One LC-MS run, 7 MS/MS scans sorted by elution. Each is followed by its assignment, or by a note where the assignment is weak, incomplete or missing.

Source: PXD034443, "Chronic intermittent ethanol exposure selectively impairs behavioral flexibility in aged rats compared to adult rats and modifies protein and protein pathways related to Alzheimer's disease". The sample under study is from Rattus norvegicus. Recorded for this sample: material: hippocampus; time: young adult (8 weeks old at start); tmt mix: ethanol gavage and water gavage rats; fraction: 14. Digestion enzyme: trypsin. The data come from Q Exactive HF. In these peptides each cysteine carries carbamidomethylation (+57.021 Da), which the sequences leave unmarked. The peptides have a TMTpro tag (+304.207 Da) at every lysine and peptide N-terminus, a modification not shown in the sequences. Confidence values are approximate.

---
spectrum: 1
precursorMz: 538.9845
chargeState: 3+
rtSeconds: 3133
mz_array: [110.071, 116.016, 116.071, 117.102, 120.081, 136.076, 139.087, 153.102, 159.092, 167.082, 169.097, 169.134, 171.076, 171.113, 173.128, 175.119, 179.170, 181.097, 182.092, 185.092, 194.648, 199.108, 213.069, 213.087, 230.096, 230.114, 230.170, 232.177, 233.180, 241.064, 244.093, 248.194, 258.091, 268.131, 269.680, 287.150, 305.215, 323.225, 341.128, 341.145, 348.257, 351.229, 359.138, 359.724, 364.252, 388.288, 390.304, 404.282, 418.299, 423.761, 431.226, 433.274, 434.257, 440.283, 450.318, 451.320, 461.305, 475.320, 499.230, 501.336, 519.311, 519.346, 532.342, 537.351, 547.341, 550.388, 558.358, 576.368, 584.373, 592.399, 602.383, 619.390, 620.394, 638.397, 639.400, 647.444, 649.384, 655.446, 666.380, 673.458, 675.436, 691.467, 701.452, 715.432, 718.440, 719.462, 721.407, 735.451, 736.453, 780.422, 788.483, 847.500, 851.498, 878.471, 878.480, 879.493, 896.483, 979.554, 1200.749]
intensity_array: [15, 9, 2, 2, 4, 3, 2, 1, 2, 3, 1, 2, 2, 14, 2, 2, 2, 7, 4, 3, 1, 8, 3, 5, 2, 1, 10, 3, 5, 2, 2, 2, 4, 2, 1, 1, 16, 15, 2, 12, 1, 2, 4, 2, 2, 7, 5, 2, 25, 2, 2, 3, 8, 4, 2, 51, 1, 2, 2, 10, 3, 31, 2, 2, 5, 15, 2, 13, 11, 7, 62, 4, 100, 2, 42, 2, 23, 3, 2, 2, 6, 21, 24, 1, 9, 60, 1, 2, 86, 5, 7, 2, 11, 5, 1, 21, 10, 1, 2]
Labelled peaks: 451.320 (y1), 269.680 (y2^2), 639.400 (y3), 736.453 (y4), 896.483 (y5), 418.299 (b1), 519.346 (b2), 620.394 (b3), 719.462 (b4), 879.493 (b5), 718.440 (y4-18), 359.724 (y4-18^2), 878.471 (y5-18), 501.336 (b2-18), 602.383 (b3-18), 701.452 (b4-18), 390.304 (a1), 592.399 (a3), 691.467 (a4), 851.498 (a5), 171.113 (internal PT-28), 181.097 (internal PT-18), 199.108 (internal PT), 230.096 (internal CP-28), 258.091 (internal CP), 341.128 (internal CPT-18), 359.138 (internal CPT), 305.215 (whole tag)
Proposed sequence: LTTVCPTSK
Assignment confidence: almost certain, 99%
Bonds covered: 8 of 8
Measured neutral mass: 1613.932 Da

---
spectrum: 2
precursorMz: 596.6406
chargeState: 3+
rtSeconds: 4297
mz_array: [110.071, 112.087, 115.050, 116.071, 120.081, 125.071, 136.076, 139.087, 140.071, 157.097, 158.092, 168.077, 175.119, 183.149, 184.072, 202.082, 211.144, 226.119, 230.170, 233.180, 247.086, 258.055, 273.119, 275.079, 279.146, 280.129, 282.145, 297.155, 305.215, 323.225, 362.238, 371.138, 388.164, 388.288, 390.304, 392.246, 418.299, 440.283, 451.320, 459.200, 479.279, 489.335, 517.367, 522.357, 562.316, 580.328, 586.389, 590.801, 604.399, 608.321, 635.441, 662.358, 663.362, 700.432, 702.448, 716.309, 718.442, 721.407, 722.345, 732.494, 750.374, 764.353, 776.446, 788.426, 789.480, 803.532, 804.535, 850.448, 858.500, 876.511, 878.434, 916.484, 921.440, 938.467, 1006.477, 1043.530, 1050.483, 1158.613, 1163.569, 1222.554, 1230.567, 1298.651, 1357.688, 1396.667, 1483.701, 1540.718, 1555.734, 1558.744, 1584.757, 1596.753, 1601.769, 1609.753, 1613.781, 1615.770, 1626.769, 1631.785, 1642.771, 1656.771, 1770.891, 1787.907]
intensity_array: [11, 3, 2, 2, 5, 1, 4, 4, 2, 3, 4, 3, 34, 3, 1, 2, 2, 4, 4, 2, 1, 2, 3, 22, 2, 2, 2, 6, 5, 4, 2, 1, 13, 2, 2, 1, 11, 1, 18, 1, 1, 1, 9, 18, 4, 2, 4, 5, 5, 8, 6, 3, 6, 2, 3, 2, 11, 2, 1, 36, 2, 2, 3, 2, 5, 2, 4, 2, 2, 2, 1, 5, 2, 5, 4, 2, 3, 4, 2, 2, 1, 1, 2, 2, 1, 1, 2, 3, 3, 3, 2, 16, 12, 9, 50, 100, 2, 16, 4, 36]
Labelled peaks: 175.119 (y1), 788.426 (y7), 916.484 (y8), 590.801 (y10^2), 1396.667 (y12), 392.246 (b1), 479.279 (b2), 608.321 (b3), 721.407 (b4), 1298.651 (b9), 1613.781 (b12), 158.092 (y1-17), 273.119 (y2-17), 1050.483 (y9-17), 1163.569 (y10-17), 580.328 (a3), 1787.907 (prec), 112.087 (imm. R-17), 305.215 (whole tag)
Proposed sequence: SSEIEQAVQSLDR and a sodium ion in place of a proton (+21.982 Da), position not fixed by the fragments
Assignment confidence: about even, 40%
Measured neutral mass: 1786.900 Da

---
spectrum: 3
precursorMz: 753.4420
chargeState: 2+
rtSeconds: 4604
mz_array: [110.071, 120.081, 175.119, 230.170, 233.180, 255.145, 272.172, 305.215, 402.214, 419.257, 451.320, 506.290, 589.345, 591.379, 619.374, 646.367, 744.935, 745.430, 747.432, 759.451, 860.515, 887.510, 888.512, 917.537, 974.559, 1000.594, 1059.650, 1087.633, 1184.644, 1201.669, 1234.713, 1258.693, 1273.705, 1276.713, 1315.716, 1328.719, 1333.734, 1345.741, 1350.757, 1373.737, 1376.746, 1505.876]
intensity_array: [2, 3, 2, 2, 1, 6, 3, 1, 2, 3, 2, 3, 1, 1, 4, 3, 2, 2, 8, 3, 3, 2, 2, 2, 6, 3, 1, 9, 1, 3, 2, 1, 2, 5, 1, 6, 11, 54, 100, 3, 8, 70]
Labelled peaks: 175.119 (y1), 272.172 (y2), 589.345 (y5), 646.367 (y6), 759.451 (y7), 887.510 (y8), 1000.594 (y9), 419.257 (b1), 506.290 (b2), 619.374 (b3), 747.432 (b4), 860.515 (b5), 917.537 (b6), 974.559 (b7), 1234.713 (b9), 255.145 (y2-17), 402.214 (y3-17), 591.379 (a3), 744.935 (prec-17^2), 1505.876 (prec), 120.081 (imm. F), 305.215 (whole tag), 745.430 (prec-17^2+i)
Proposed sequence: NSIQIGGLFPR
Assignment confidence: almost certain, 99%
Bonds covered: 9 of 10
Measured neutral mass: 1504.869 Da

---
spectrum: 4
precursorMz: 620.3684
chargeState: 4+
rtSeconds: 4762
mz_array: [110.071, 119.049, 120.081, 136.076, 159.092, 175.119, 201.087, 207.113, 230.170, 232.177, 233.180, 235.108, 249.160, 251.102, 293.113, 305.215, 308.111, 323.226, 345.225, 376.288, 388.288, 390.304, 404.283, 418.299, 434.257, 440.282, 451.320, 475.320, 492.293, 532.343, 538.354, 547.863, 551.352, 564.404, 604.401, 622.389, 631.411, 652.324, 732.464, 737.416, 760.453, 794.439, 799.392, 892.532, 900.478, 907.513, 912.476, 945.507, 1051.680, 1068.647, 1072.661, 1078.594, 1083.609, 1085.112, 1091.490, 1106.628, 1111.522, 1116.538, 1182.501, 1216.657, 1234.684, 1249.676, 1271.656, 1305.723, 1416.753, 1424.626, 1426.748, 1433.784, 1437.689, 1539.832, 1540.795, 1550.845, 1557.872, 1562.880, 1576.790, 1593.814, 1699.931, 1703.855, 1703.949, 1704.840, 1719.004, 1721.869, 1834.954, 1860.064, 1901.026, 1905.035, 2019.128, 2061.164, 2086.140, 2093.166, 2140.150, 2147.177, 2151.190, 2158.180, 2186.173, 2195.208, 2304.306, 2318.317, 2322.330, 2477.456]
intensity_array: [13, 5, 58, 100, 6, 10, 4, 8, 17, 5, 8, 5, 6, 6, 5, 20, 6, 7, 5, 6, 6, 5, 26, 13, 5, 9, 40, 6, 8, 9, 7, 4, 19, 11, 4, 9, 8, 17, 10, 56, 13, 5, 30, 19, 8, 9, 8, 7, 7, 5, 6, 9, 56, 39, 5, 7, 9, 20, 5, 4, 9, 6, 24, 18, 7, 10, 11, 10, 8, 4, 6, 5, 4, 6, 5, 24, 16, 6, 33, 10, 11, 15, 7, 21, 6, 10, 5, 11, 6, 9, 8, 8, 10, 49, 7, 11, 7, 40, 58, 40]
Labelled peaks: 451.320 (y1), 547.863 (y4^2), 604.401 (y5^2), 1719.004 (y9), 2061.164 (y13), 418.299 (b1), 475.320 (b2), 532.343 (b3), 631.411 (b4), 760.453 (b5), 907.513 (b6), 1271.656 (b9), 390.304 (a1), 120.081 (imm. F), 305.215 (whole tag)
Proposed sequence: LGGVEFNIDLPNKK plus a sodium ion in place of a proton (+21.982 Da), site not determined
Assignment confidence: more likely than not, 75%
Measured neutral mass: 2477.444 Da

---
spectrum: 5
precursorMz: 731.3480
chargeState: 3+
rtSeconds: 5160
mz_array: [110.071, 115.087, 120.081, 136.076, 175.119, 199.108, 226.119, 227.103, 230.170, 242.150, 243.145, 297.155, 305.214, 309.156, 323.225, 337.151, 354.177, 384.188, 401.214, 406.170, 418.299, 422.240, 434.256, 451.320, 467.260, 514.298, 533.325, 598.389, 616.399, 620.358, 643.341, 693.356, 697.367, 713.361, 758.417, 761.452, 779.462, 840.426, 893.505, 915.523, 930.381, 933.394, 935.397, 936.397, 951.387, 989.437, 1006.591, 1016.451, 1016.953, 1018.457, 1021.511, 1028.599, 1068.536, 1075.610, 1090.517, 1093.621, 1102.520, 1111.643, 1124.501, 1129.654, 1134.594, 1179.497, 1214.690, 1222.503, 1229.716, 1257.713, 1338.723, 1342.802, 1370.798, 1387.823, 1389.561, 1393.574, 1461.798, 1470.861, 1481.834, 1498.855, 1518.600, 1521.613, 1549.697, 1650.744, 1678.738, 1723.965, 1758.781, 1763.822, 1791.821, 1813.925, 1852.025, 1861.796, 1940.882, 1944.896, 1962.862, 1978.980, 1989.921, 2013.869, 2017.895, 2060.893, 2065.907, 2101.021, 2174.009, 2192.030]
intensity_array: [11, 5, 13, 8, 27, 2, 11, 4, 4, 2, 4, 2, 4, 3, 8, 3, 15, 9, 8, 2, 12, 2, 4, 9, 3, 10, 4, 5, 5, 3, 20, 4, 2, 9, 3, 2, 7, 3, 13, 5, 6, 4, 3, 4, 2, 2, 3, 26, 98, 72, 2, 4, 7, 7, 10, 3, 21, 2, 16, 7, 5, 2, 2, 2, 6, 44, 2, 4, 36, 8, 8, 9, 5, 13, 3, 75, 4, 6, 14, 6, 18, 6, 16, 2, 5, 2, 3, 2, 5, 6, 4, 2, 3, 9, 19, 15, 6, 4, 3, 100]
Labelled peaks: 175.119 (y1), 401.214 (y3), 514.298 (y4), 643.341 (y5), 989.437 (y8), 1102.520 (y9), 1758.781 (y14), 434.256 (b1), 533.325 (b2), 693.356 (b3), 840.426 (b4), 1090.517 (b6), 1549.697 (b10), 1678.738 (b11), 1791.821 (b12), 384.188 (y3-17), 1222.503 (y10-17), 1650.744 (a11), 1763.822 (a12), 2192.030 (prec), 120.081 (imm. F), 305.214 (whole tag)
Proposed sequence: EVCFIDIACDEIPER with a sodium ion in place of a proton (+21.982 Da) (unlocalised)
Assignment confidence: highly likely, 90%
Measured neutral mass: 2191.022 Da

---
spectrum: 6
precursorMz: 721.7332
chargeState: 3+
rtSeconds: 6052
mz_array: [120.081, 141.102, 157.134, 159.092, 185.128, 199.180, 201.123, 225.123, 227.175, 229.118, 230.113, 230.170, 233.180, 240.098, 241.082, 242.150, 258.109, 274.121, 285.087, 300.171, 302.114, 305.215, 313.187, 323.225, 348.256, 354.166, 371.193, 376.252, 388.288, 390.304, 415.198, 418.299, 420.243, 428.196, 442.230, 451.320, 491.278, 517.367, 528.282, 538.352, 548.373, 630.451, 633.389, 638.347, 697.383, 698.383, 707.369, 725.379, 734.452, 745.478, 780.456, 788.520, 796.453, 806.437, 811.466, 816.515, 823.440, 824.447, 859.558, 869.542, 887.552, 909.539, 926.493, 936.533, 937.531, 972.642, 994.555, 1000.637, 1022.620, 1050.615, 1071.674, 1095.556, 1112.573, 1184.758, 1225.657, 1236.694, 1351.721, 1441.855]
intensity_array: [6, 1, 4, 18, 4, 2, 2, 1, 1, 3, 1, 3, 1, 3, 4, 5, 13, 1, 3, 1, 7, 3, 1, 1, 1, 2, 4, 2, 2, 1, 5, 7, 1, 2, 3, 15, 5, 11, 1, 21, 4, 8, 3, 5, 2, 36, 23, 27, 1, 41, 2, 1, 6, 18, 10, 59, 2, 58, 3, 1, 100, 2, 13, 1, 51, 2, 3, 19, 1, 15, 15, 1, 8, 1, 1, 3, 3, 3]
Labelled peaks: 451.320 (y1), 538.352 (y2), 698.383 (y3), 811.466 (y4), 926.493 (y5), 1112.573 (y6), 1225.657 (y7), 376.252 (b1), 491.278 (b2), 638.347 (b3), 725.379 (b4), 824.447 (b5), 937.531 (b6), 1050.615 (b7), 1236.694 (b8), 1351.721 (b9), 1095.556 (y6-17), 707.369 (b4-18), 806.437 (b5-18), 348.256 (a1), 697.383 (a4), 796.453 (a5), 909.539 (a6), 1022.620 (a7), 199.180 (internal LI-28), 201.123 (internal DI-28), 227.175 (internal LI), 229.118 (internal DI), 274.121 (internal IC), 300.171 (internal IW), 302.114 (internal WD), 415.198 (internal IWD), 528.282 (internal LIWD), 120.081 (imm. F), 159.092 (imm. W), 305.215 (whole tag)
Proposed sequence: ADFSVLIWDICSK via the M+1 peak
Assignment confidence: almost certain, 99%
Bonds covered: 12 of 12
Measured neutral mass: 2162.178 Da (M+1 peak)

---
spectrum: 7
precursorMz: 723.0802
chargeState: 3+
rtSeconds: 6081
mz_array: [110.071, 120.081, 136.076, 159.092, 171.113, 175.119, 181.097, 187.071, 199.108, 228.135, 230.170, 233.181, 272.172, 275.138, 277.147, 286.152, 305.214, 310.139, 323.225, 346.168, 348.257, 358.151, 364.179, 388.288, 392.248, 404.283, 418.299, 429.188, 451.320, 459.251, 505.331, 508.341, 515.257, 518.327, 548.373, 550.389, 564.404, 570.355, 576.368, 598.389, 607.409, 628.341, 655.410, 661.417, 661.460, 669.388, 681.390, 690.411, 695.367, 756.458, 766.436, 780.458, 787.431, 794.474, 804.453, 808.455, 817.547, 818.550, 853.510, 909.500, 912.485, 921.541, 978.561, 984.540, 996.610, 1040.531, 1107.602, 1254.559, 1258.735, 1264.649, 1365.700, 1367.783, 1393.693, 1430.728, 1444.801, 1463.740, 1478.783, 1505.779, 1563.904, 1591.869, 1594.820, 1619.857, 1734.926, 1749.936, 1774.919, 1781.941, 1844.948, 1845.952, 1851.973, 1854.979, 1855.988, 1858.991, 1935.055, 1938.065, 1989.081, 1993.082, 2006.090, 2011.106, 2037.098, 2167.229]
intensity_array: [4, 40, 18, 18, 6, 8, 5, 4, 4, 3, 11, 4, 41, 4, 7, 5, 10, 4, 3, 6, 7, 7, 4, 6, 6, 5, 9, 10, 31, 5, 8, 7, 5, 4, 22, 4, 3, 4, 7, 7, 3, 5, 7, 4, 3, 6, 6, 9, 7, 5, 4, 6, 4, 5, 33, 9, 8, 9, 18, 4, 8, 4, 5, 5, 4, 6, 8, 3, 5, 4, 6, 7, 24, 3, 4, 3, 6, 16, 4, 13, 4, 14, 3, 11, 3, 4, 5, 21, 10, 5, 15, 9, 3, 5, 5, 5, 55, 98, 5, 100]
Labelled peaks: 451.320 (y1), 548.373 (y2), 661.460 (y3), 996.610 (y6), 1258.735 (y8), 1444.801 (y10), 1591.869 (y11), 1749.936 (y13), 418.299 (b1), 505.331 (b2), 576.368 (b3), 780.458 (b5), 909.500 (b6), 1393.693 (b10), 1619.857 (b12), 787.431 (y11-18^2), 1365.700 (a10), 2167.229 (prec), 120.081 (imm. F), 136.076 (imm. Y), 305.214 (whole tag)
Proposed sequence: LSAFGEYVAEILPK with a sodium ion in place of a proton (+21.982 Da) (unlocalised)
Assignment confidence: highly likely, 90%
Measured neutral mass: 2166.219 Da